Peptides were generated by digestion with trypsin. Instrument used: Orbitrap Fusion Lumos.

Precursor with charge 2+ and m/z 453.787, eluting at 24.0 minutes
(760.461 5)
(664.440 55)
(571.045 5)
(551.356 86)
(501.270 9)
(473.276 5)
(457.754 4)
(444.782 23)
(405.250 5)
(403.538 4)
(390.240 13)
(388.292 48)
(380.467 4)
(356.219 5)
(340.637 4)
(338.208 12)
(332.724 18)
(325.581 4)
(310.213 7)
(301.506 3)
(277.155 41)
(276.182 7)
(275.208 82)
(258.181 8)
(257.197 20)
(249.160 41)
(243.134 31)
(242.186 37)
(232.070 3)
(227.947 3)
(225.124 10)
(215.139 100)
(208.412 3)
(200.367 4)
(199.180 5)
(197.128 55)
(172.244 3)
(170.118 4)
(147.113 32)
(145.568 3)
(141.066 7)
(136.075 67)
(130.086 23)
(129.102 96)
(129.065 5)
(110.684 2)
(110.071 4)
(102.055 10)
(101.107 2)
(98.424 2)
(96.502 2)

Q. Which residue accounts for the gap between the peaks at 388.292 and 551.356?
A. Between the peaks lies a gap of 163.064, matching tyrosine (Y), for which the residue mass is 163.063.

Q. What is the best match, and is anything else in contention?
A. ELLYIKK
Probability correct: 0.85
Lower-ranked matches: EIIYIKK (prob. 0.15)

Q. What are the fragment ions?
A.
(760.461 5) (b6)
(664.440 55) (y5)
(571.045 5) (?)
(551.356 86) (y4)
(501.270 9) (b4-H2O)
(473.276 5) (?)
(457.754 4) (?)
(444.782 23) (prec-H2O 2+)
(405.250 5) (int(YIK))
(403.538 4) (?)
(390.240 13) (int(LLY))
(388.292 48) (y3)
(380.467 4) (?)
(356.219 5) (b3)
(340.637 4) (?)
(338.208 12) (b3-H2O)
(332.724 18) (y5 2+)
(325.581 4) (?)
(310.213 7) (?)
(301.506 3) (?)
(277.155 41) (int(LY))
(276.182 7) (y4 2+)
(275.208 82) (y2)
(258.181 8) (y2-NH3)
(257.197 20) (y2-H2O)
(249.160 41) (int(LY-CO))
(243.134 31) (b2)
(242.186 37) (int(IK))
(232.070 3) (?)
(227.947 3) (?)
(225.124 10) (b2-H2O)
(215.139 100) (a2)
(208.412 3) (?)
(200.367 4) (?)
(199.180 5) (?)
(197.128 55) (?)
(172.244 3) (?)
(170.118 4) (?)
(147.113 32) (y1)
(145.568 3) (?)
(141.066 7) (?)
(136.075 67) (Imm-Y)
(130.086 23) (y1-NH3)
(129.102 96) (y1-H2O)
(129.065 5) (?)
(110.684 2) (?)
(110.071 4) (?)
(102.055 10) (a1)
(101.107 2) (Imm-K)
(98.424 2) (?)
(96.502 2) (?)

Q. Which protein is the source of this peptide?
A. Uncharacterized protein (Fjoh_0601, A5FMD1), residues 702 to 708 (shared; other genes: 1).

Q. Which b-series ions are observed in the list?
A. b2, b3 and b6.

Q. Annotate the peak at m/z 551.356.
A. Ion y4 is the peak at m/z 551.356: the last 4 residues (YIKK), charge 1+.